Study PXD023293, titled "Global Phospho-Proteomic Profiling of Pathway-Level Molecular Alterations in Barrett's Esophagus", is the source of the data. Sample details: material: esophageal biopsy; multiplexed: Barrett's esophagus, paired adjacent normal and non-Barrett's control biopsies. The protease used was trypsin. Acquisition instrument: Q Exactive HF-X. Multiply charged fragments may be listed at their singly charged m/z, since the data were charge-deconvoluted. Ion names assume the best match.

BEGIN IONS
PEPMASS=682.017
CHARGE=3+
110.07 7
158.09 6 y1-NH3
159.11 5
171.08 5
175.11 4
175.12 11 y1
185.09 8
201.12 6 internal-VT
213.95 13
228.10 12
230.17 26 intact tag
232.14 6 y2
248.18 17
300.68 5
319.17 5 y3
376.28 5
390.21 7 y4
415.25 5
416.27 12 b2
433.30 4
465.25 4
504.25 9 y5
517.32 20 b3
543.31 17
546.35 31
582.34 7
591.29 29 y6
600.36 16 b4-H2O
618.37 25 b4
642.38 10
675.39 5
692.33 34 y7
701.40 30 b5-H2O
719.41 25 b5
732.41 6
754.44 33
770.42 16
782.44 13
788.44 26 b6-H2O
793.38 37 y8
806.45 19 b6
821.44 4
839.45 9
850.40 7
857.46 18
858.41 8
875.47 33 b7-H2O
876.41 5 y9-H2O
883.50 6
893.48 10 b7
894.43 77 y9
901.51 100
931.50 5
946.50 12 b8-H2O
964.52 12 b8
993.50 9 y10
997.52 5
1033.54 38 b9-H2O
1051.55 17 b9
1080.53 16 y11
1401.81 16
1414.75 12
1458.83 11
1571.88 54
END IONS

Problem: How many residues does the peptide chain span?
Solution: 19 amino acid residues.

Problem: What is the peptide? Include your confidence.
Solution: {"[TMT6plex]-SVTTTSSASVTTTSNASGR": 0.99}

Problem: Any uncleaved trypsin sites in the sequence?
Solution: None were missed.

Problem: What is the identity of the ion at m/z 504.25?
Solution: The signal at m/z 504.25 is annotated y5: the last 5 residues (NASGR), charge 1+.

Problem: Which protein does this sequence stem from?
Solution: Keratin, type I cytoskeletal 13 (KRT13, P13646), residues 432 to 450.

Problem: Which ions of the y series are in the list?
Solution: y1, y2, y3, y4, y5, y6, y7, y8, y9, y10 and y11.